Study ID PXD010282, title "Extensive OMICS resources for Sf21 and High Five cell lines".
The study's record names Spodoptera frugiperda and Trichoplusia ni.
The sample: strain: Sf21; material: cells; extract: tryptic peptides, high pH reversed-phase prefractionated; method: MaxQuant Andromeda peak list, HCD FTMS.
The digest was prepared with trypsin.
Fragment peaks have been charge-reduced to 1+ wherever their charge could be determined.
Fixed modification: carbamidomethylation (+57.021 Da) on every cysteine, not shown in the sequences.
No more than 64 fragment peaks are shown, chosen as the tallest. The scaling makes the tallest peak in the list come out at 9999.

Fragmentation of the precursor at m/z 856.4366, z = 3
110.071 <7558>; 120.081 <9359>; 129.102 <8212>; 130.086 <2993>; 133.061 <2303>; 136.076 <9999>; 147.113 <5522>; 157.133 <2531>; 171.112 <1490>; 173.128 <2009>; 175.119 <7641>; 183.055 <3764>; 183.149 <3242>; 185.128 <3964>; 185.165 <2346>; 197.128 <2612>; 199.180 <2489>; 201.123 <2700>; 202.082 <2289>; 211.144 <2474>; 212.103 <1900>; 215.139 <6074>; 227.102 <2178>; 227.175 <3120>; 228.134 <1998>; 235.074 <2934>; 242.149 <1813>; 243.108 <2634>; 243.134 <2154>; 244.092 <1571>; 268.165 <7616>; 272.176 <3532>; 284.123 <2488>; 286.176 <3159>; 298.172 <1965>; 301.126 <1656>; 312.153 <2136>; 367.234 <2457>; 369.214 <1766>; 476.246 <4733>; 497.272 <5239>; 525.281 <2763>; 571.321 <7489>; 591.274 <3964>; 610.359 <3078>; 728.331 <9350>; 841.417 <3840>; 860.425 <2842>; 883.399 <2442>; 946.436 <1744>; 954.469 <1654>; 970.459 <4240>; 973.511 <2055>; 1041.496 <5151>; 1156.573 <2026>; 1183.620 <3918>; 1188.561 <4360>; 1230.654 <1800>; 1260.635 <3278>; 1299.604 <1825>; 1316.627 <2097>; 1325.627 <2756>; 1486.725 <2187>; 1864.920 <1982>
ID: ELSPIYHQIAVQFAELHDTAER
Reliability: 0.99
Lower-ranked matches: none close
PTMs: none
Calculated mass: 2566.2816 Da
Bonds covered: 12 of 21
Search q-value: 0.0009
Protein: Acetyl-CoA carboxylase isoform X1 (LOC118280471, A0A9R0E1S2)
Taxon: Spodoptera frugiperda
Observed mass: 2566.288 Da
Residues the ladder does not order: E1-L2, S3-Y6, H7-I9, A10-V11, T19-E21
Interpreted peaks:
- immonium Y, 136.076
- immonium F, 120.081
- y6, 728.331
- y1, 175.119
- immonium H, 110.071
- a2, 215.139
- y9, 1041.496
- y4, 476.246
- y10, 1188.561
- y8, 970.459
- y5, 591.274
- y7, 841.417
- y13, 1486.725
- b2, 243.134
- b3-H2O, 312.153
- y11, 1316.627
- y16, 1864.920
- y11-NH3, 1299.604